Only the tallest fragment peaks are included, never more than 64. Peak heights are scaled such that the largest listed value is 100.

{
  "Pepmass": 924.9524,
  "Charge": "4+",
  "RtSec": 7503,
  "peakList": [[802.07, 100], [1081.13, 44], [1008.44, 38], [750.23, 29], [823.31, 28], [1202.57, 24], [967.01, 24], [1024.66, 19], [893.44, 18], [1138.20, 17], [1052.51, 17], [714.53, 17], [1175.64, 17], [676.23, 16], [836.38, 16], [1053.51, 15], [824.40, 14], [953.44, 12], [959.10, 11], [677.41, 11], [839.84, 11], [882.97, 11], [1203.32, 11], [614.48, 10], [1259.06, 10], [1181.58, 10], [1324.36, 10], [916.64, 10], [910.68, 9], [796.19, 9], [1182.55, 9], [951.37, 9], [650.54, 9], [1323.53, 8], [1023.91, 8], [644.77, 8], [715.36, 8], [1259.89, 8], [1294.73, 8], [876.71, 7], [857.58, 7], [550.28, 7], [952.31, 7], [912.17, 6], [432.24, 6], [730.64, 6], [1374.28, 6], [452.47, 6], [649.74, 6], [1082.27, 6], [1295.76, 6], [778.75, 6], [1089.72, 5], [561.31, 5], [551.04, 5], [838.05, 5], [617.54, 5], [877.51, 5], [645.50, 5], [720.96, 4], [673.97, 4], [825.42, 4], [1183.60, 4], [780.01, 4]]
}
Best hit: [TMT6plex]-K[TMT6plex]ANMPVQAEAGDNFDLNELETQFDEQER (99%)
Mods: a TMT 6/10/11-plex tag on the N-terminus and a TMT 6/10/11-plex tag on K1
Monoisotopic mass: 3695.7779 Da
Explained intensity: 32%
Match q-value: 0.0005
Taxon: Paratrimastix pyriformis
Ions assigned: 432.24 -> y3, 561.31 -> y4, 676.23 -> y5, 823.31 -> y6, 951.37 -> y7, 1052.51 -> y8, 1181.58 -> y9, 1294.73 -> y10, 452.47 -> b4^2, 550.28 -> b6^2, 614.48 -> b7^2, 714.53 -> b9^2, 750.23 -> b10^2, 1023.91 -> b15^2, 1202.57 -> b18^2, 1259.06 -> b19^2, 1323.53 -> b20^2, 824.40 -> y6+i, 952.31 -> y7+i, 1182.55 -> y9+i, 1295.76 -> y10+i

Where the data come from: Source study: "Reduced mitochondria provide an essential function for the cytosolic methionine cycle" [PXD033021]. Organism of origin: Paratrimastix pyriformis. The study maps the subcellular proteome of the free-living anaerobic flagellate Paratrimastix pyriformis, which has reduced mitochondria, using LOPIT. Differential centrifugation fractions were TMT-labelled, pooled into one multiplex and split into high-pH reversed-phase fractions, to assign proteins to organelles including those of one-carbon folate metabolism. Conditions of this sample: material: cells; tmt channels: differential centrifugation subcellular fractions (LOPIT). Peptides were generated by digestion with trypsin. Instrument: Orbitrap Fusion; fragmentation: CID. The fragment scans are low resolution (about ±0.5 m/z).